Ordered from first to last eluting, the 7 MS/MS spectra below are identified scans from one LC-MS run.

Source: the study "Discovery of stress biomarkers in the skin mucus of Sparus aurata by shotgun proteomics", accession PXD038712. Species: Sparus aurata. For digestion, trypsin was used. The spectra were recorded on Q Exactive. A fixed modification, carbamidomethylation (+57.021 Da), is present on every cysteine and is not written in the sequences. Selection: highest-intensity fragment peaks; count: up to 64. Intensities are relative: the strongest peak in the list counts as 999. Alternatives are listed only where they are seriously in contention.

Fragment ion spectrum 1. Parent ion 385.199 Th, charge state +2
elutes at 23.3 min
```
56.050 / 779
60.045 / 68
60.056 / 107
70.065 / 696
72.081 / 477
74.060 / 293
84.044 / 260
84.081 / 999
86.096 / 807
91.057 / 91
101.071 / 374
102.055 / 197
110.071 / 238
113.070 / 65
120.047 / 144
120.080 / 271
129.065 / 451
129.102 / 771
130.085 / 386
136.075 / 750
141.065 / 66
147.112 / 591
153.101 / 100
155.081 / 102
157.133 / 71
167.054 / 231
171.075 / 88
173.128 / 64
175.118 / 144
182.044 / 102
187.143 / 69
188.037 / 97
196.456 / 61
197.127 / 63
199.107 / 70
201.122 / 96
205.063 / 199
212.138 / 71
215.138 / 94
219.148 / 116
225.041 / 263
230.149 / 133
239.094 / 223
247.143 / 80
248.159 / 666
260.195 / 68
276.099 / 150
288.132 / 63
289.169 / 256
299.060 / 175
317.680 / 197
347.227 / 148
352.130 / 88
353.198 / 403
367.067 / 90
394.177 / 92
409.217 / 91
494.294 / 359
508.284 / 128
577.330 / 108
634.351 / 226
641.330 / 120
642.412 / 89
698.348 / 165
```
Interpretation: AGM[+15.9949]FVTK
Certainty: high
Explained intensity: 48% | Species: Sparus aurata | Order taken from the database: none
Fragment ions: imm(V) 72.081 | imm(T) 74.060 | imm(K-NH3) 84.081 | a2 101.071 | imm(F) 120.080 | b2 129.065 | y1-H2O 129.102 | y1-NH3 130.085 | y1 147.112 | y2-H2O 230.149 | y2 248.159 | b3 276.099 | y3 347.227 | int GM[+15.9949]F 352.130 | parent-CH4SO++ 353.198 | int M[+15.9949]FV 394.177 | y4 494.294 | y5-CH4SO 577.330 | y6-CH4SO 634.351 | y5 641.330 | y6 698.348

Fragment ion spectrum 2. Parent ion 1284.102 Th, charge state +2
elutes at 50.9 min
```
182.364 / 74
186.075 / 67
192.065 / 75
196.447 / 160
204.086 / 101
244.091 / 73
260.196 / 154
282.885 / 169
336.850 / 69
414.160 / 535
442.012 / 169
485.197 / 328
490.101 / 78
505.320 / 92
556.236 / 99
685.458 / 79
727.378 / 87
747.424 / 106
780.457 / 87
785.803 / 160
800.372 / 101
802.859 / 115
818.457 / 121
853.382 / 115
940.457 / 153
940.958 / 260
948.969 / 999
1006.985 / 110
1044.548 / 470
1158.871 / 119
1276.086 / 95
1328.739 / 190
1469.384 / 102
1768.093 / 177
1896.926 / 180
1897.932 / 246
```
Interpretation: [+42.0106]-ADQGAADPGNNNNNKPEASEGTIIK
Certainty: fairly high
Explained intensity: 59% | Species: Sparus aurata | Order taken from the database: A1-G4, P8-K15, P16-E17, S19-I23, I24-K25
Fragment ions: int DQ 244.091 | y2 260.196 | b4 414.160 | b5 485.197 | b6 556.236 | y7 747.424 | y8 818.457 | y18-NH3++ 940.457 | y18-NH3++ isotope 940.958 | y18++ 948.969 | y10 1044.548 | y18 1896.926 | y18 isotope 1897.932

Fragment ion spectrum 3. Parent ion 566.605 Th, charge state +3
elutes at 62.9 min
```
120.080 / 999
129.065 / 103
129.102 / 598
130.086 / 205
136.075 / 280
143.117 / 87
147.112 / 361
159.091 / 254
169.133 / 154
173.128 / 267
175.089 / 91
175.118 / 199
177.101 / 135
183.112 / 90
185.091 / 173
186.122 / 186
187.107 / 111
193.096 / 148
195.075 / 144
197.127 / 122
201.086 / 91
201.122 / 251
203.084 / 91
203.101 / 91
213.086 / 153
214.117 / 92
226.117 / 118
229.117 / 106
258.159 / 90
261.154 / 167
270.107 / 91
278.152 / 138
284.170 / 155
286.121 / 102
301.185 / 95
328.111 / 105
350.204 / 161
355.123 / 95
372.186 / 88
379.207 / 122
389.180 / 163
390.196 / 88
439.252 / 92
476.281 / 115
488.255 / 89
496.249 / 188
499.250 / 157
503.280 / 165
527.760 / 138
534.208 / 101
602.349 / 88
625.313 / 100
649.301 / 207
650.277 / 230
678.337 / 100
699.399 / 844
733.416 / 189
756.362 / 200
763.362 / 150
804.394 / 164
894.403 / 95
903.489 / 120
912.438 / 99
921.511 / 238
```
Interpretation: LQHPQAEMIEQDMK
Certainty: fairly high
Explained intensity: 18% | Species: Sparus aurata | Order taken from the database: L1-H3, P4-E7, E10-D12
Fragment ions: y1-H2O 129.102 | y1-NH3 130.086 | y1 147.112 | y2 278.152 | b3 379.207 | y5 650.277 | y6 763.362 | b7 804.394 | y7 894.403

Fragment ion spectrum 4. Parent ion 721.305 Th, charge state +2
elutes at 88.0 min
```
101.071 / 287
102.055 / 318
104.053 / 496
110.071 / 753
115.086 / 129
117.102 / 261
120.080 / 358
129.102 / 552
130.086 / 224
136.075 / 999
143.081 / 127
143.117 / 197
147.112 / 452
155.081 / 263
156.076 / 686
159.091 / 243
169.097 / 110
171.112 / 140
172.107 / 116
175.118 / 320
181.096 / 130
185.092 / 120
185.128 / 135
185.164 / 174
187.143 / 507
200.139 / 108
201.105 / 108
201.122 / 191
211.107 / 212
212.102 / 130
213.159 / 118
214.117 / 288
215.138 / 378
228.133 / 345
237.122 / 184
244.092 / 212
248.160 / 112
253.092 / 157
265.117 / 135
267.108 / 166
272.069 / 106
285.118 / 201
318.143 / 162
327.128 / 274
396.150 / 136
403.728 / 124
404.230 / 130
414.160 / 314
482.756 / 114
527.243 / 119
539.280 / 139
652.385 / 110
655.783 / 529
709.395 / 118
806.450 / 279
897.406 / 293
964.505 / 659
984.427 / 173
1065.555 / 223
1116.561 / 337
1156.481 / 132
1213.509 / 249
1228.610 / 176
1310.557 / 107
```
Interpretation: MPGGDSPSWLEEH
Certainty: high
Explained intensity: 33% | Species: Sparus aurata | Order taken from the database: G4-S6, P7-W9
Fragment ions: imm(E) 102.055 | imm(M) 104.053 | imm(H) 110.071 | y1 156.076 | imm(W) 159.091 | a2 201.105 | int PGG 212.102 | y2-H2O 267.108 | y2 285.118 | int PGGD 327.128 | y3-H2O 396.150 | y3 414.160 | y4 527.243 | y12++ 655.783 | y7 897.406 | y10 1156.481 | y11 1213.509 | y12 1310.557

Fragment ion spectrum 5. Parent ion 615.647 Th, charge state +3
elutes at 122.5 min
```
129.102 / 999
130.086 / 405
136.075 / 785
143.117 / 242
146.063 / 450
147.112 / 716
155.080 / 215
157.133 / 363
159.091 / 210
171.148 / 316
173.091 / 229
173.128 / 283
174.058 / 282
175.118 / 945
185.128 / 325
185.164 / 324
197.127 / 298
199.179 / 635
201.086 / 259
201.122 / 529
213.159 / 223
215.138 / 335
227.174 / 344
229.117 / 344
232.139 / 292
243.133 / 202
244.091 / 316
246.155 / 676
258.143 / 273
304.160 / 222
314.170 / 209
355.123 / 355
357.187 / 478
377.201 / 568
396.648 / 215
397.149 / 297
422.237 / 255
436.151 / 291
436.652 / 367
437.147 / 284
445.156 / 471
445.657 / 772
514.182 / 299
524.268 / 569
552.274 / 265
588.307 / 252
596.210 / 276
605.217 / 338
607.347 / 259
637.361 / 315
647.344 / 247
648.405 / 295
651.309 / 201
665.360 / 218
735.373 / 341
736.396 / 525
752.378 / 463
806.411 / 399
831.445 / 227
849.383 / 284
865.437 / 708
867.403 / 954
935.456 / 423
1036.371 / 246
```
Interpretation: VVEHSIAEIDDLFTEK
Certainty: high
Explained intensity: 30% | Species: Sparus aurata | Order taken from the database: V1-S5, D11-L12, T14-E15
Fragment ions: y1-H2O 129.102 | y1-NH3 130.086 | y1 147.112 | a2 171.148 | y2-H2O 258.143 | int IAE 314.170 | y3 377.201 | y4 524.268 | b5 552.274 | a6 637.361 | b6 665.360 | b7 736.396 | y6 752.378 | b8 865.437 | y7 867.403

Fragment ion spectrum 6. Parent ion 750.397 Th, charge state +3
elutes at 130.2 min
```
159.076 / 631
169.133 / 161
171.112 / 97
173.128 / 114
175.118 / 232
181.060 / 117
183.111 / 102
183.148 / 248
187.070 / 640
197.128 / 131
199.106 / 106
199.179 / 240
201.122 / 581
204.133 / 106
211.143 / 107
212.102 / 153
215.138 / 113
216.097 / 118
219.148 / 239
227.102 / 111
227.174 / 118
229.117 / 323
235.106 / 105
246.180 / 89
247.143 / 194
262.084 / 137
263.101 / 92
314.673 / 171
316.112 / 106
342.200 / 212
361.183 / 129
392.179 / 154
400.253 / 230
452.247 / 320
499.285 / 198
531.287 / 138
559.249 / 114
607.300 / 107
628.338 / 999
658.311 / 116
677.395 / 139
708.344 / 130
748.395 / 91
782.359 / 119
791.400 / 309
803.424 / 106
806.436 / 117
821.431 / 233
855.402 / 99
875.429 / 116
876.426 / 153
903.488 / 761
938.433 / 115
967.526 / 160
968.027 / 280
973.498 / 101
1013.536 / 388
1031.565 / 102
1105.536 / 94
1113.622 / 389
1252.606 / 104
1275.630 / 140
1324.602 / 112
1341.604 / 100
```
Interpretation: DAEPVICHTLPLPEGFQVVK
Certainty: fairly high
Explained intensity: 33% | Species: Sparus aurata | Order taken from the database: D1-A2, P4-L10, P11-L12, G15-Q17, V19-K20
Fragment ions: a2 159.076 | y3++ 173.128 | b2 187.070 | y2 246.180 | b3 316.112 | y8++ 452.247 | int PEGFQ 559.249 | b6-H2O 607.300 | int PEGFQV 658.311 | y6 677.395 | int PVICHT 708.344 | y7 806.436 | y8 903.488 | y17++ 967.526 | y17++ isotope 968.027 | y10 1113.622

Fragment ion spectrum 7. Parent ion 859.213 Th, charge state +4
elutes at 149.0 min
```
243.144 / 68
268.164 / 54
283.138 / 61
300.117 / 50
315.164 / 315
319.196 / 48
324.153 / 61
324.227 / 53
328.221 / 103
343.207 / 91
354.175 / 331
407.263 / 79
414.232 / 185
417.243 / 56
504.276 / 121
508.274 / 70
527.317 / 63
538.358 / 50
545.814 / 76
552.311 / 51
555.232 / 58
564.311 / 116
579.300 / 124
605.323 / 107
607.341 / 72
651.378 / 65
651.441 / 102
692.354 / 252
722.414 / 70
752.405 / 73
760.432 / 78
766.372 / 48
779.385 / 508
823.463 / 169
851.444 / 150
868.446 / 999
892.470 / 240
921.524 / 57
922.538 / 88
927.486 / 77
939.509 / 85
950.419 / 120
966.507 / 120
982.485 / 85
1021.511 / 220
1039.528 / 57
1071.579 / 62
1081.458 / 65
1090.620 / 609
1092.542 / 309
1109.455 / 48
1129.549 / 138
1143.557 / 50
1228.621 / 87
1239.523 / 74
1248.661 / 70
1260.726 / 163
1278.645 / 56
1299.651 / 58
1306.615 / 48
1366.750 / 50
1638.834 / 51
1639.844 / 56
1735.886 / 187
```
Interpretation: SNLVISDPIPGAQPLPVPPELAVFMGSGLGHPAR
Certainty: fairly high
Explained intensity: 44% | Species: Sparus aurata | Order taken from the database: S1-L3, S6-I9, P10-Q13, P14-L15, P16-V17, P19-L21, G26-H31, P32-R34
Fragment ions: int IPG 268.164 | int SDP 300.117 | b3 315.164 | int PPE 324.153 | y3 343.207 | int PGAQ 354.175 | int PLPV 407.263 | b4 414.232 | int PPELA 508.274 | b5 527.317 | int PIPGAQ 564.311 | y17+++ 579.300 | int PPELAV 607.341 | y9 851.444 | y17++ 868.446 | b9 939.509 | y19++ 966.507 | y10 982.485 | y21++ 1071.579 | y11 1129.549 | y12 1228.621 | y13 1299.651 | y16 1638.834 | y16 isotope 1639.844 | y17 1735.886